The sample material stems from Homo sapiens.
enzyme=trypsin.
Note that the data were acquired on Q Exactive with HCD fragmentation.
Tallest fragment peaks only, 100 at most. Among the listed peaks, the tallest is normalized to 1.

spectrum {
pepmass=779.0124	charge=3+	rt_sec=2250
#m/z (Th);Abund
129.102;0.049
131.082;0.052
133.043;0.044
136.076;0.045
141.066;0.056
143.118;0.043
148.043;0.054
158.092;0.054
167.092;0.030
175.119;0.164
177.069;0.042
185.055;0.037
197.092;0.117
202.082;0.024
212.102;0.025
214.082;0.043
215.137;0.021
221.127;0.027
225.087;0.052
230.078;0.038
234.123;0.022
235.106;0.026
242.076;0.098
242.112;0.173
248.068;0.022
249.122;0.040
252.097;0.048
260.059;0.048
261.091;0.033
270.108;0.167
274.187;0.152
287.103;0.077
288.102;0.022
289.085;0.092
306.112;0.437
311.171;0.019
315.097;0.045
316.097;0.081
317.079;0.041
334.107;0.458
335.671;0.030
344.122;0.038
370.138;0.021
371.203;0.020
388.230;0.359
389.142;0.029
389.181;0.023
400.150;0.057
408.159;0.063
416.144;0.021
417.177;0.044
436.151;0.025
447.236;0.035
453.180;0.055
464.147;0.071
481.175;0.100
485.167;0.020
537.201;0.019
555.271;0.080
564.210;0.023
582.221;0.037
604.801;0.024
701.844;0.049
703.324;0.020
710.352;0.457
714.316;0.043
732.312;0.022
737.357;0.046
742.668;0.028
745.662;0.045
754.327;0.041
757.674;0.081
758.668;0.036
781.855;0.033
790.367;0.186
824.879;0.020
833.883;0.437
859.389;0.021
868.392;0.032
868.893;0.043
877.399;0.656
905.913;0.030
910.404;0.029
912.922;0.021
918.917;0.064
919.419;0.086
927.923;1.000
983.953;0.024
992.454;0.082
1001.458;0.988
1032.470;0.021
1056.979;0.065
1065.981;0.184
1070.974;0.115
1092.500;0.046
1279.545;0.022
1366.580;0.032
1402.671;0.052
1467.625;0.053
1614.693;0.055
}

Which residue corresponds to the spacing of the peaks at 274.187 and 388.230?
The two peaks differ by 114.043; this matches asparagine (N), residue mass 114.043.

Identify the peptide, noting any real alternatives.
{"(+57.02)-M(+15.99)EFTSSC(+57.02)PNVSERSFDNVR": "fairly confident, 85%"}

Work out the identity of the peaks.
imm C(cam) (133.043), y(1)-NH3 (158.092), y(1) (175.119), a(1) (177.069), internal DN-CO (202.082), internal PN (212.102), internal FT-CO (221.127), internal DN (230.078), internal SF (235.106), internal SC(+57.02) (248.068), internal FT (249.122), b(2)-CH4SO (270.108), y(2) (274.187), a(2) (306.112), internal PNV (311.171), b(2)-H2O (316.097), b(2) (334.107), y(3)-NH3 (371.203), y(3) (388.230), b(3)-CH4SO (417.177), internal TSSC(+57.02) (436.151), y(7)²⁺ (447.236), a(3) (453.180), b(3) (481.175), y(9)²⁺ (555.271), b(4)-H2O (564.210), b(4) (582.221), y(10)²⁺ (604.801), y(12)-NH3²⁺ (701.844), y(12)²⁺ (710.352), y(6) (737.357), prec-CH4SO³⁺ (757.674), y(13)-NH3²⁺ (781.855), y(13)²⁺ (790.367), y(14)-H2O²⁺ (824.879), y(14)²⁺ (833.883), y(15)-H2O²⁺ (868.392), y(15)-NH3²⁺ (868.893), y(15)²⁺ (877.399), y(16)-H2O²⁺ (918.917), y(16)-NH3²⁺ (919.419), y(16)²⁺ (927.923), y(17)-H2O²⁺ (992.454), y(17)²⁺ (1001.458), y(18)-H2O²⁺ (1056.979), y(18)²⁺ (1065.981), y(9)-NH3 (1092.500), y(12)-NH3 (1402.671)

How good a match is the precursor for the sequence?
Computed m/z 779.0074, giving +6.4 ppm error.

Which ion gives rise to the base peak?
m/z 927.923: y(16)²⁺, the last 16 residues (TSSCPNVSERSFDNVR), charge 2+.

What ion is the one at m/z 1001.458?
m/z 1001.458 = y(17)²⁺; the last 17 residues (FTSSCPNVSERSFDNVR), charge 2+.